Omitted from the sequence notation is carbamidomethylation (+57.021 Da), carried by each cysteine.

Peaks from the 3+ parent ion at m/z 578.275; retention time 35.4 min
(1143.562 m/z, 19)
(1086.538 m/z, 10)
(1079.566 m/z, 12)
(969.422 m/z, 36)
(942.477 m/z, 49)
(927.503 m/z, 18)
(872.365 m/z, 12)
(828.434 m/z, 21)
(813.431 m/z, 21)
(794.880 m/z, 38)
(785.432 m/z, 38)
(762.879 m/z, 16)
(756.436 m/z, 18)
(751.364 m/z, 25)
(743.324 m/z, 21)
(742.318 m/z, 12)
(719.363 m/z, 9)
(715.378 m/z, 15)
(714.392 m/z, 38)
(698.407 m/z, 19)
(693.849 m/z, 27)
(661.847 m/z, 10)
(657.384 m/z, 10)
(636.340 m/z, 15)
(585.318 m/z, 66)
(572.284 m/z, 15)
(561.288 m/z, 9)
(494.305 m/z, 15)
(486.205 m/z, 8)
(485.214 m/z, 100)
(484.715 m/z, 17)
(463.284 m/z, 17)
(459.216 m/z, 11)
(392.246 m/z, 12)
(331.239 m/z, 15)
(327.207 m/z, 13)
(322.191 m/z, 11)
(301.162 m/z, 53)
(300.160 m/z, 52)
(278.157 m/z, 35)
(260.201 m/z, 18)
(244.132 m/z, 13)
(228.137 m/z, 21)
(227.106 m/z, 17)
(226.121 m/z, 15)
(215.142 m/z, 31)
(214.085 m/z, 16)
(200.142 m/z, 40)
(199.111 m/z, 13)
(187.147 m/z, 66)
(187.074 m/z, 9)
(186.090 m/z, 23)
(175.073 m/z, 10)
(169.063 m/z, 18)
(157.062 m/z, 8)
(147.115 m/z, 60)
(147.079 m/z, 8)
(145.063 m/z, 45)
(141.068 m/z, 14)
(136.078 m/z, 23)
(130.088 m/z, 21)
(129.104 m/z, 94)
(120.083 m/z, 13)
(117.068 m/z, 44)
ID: GSSDDKGPGM[+15.9949]AGYYALK [0.99]
Explained intensity: 39%
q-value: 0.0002
Residues whose order the peaks leave open: G1-S2, P8-M10, G12-Y13
Fragment annotation: a2 at 117.068, y1-H2O at 129.104, y1-NH3 at 130.088, imm Y at 136.078, b2 at 145.063, y1 at 147.115, b3-H2O at 214.085, y2 at 260.201, y3 at 331.239, y4 at 494.305, y11 2+ at 572.284, y12 2+ at 636.340, y13-CH4SO 2+ at 661.847, y13 2+ at 693.849, y6 at 714.392, y14-CH4SO 2+ at 719.363, y14 2+ at 751.364, y15-CH4SO 2+ at 762.879, y7 at 785.432, y15 2+ at 794.880, y11-CH4SO at 1079.566, y10 at 1086.538, y11 at 1143.562
Likely co-fragmented peptide: TLEDLPQNAR [z=2] - b2 at 215.142, b4 at 459.216, y5 at 585.318, y6 at 698.407, y7 at 813.431, y8 at 942.477

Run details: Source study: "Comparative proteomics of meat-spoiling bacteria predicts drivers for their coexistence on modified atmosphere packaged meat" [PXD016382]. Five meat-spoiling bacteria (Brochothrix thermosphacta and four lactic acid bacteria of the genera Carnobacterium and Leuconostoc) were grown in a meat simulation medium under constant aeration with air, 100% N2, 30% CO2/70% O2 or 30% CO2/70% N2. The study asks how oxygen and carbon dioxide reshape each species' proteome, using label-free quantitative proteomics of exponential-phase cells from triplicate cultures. Sample conditions: material: bacterial cells; medium: meat simulation medium; time: exponential growth phase. Digestion enzyme: trypsin. Data were collected with HCD fragmentation on Q Exactive HF-X.